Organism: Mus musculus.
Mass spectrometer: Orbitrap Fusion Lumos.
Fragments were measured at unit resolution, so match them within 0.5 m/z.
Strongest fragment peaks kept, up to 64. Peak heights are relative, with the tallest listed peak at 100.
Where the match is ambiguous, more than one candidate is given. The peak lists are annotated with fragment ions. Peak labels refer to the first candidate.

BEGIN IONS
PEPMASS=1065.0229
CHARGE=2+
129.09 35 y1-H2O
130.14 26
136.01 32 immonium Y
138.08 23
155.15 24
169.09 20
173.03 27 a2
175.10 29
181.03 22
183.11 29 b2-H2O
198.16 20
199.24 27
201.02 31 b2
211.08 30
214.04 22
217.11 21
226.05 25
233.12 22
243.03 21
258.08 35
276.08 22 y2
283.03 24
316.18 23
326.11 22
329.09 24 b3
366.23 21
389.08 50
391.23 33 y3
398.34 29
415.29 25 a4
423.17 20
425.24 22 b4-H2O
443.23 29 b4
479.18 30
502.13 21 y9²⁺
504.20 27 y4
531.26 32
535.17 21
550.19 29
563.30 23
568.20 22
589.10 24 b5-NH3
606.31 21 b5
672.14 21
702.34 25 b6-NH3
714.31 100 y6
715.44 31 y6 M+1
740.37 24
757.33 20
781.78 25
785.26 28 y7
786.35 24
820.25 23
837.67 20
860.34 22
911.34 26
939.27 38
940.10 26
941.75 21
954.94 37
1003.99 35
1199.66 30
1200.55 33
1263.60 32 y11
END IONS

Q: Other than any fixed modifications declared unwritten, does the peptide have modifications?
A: Yes, as follows: oxidation on M7 and oxidation on M11.

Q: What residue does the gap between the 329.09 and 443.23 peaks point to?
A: The gap equals 114.14 and corresponds to asparagine (N), which has a residue mass of 114.04.

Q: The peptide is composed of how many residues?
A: Residues: 18.

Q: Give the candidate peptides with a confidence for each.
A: {"SLQNYIM(ox)PYAM(ox)APILDEK": 0.99}

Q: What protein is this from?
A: Small subunit processome component 20 homolog (Utp20, Q5XG71), residues 1607 to 1624.

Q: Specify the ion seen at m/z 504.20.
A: The identity of the m/z 504.20 peak is y4: the last 4 residues (LDEK), charge 1+.

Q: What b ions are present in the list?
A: b2, b3, b4 and b5.

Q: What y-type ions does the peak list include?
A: y2, y3, y4, y6, y7, y9 and y11.